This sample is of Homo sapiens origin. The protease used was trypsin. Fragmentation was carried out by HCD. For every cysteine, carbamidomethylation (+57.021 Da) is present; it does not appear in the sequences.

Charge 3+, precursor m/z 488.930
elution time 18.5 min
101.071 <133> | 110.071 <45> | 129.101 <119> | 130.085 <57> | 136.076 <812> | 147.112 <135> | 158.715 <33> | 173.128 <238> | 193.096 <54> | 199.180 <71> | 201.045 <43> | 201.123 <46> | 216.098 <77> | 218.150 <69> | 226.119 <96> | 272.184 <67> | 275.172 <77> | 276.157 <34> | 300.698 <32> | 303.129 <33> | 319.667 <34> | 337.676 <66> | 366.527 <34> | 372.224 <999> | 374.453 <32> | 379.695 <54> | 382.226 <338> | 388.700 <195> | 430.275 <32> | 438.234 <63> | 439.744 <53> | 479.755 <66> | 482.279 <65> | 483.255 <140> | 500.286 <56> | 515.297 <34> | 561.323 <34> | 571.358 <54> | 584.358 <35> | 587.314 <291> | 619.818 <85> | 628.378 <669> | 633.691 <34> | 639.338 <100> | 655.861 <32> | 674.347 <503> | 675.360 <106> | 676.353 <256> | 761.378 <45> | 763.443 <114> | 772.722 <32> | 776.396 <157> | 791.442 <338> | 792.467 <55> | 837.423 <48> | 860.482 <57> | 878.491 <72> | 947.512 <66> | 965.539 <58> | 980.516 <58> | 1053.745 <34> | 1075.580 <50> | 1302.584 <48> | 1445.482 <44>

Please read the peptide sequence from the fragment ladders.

Neutral precursor mass: 1463.768 Da, from m/z 488.930 at charge 3+.

y series, C-terminal end first, starting from the mass of water plus a proton (19.018):
y1 147.112: +128.094 = K
y2 218.150: +71.038 = A
y3 275.172: +57.022 = G
y4 372.224: +97.052 = P
y5 500.286: +128.062 = Q
y6 587.314: +87.028 = S
y7 674.347: +87.033 = S
y8 837.423: +163.076 = Y
Between the last y ion and the whole peptide (MH+): 627.35 = a gap that this step does not resolve

In the b series, reading runs from the N-terminus and begins at a proton (1.007):
b ion 571.358: +570.351 = a gap that this step does not resolve
b ion 628.378: +57.020 = G
b ion 791.442: +163.064 = Y

Combined: [570.351]GYSSQPGAK. These steps give only the mass of each gap.

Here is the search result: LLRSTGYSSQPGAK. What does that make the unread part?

The gap of 570.351 is LLRST, calculated 570.349.
Its calculated mass is 1463.773 Da, and the precursor gives 1463.768.

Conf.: near certain
Annotated peaks: 101.071 imm Q; 129.101 y1-H2O; 130.085 y1-NH3; 136.076 imm Y; 147.112 y1; 199.180 a2; 201.123 y2-NH3; 216.098 internal-SQ; 218.150 y2; 226.119 internal-QP; 275.172 y3; 303.129 internal-SSQ; 337.676 y7²⁺; 372.224 y4; 439.744 b8²⁺; 483.255 b9²⁺; 500.286 y5; 571.358 b5; 587.314 y6; 619.818 y12²⁺; 628.378 b6; 674.347 y7; 676.353 y13²⁺; 763.443 a7; 791.442 b7; 837.423 y8